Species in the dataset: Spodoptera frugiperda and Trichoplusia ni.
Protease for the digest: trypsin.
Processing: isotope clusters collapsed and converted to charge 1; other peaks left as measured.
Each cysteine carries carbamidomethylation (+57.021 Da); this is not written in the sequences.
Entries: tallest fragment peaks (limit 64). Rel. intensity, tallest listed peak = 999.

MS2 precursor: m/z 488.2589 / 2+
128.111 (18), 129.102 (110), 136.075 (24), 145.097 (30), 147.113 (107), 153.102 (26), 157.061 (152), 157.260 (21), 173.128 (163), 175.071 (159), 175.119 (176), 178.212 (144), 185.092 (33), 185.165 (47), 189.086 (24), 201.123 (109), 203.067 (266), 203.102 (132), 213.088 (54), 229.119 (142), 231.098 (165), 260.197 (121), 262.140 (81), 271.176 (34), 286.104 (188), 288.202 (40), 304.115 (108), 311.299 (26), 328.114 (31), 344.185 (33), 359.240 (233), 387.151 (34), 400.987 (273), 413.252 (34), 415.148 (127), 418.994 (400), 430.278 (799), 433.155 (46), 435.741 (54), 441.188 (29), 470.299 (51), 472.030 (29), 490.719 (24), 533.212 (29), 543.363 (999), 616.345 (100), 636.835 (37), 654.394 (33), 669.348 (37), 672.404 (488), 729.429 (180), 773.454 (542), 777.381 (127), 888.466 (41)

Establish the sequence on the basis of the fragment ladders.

The neutral mass is 974.503 Da for the 2+ precursor at m/z 488.2589.

y ions read from the C-terminal end; the starting point is water plus a proton (19.018):
y1 175.119: +156.101 = R
y2 288.202: +113.083 = L/I
y3 359.240: +71.038 = A
y4 430.278: +71.038 = A
y5 543.363: +113.085 = L/I
y6 672.404: +129.041 = E
y7 773.454: +101.050 = T
From the last y ion to the intact peptide (MH+): 202.06 = a mass that would fit D + S

b ladder, starting at 1.007 for a proton, read from the N-terminus:
b2 203.067: +202.060 = a mass that would fit A + M, or D + S
b3 304.115: +101.048 = T
b4 433.155: +129.040 = E

What the steps support is (202.060 Da)TELAALR; they leave the rest open. Leu and Ile weigh the same, so both are written L.

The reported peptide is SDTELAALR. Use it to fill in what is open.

SD accounts for the 202.060 gap (calc. 202.059).
The peptide's calculated mass is 974.503 Da.

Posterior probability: 99%
Labelled peaks: a2+ 175.071, y1+ 175.119, b2+ 203.067, int. TE-CO 203.102, int. TE-H2O 213.088, int. TE 231.098, y2-NH3+ 271.176, b3-H2O+ 286.104, y2+ 288.202, b3+ 304.115, int. TEL 344.185, y3+ 359.240, y4-NH3+ 413.252, b4-H2O+ 415.148, y4+ 430.278, b4+ 433.155, y8-H2O++ 435.741, y5+ 543.363, y6-H2O+ 654.394, y6+ 672.404, y7+ 773.454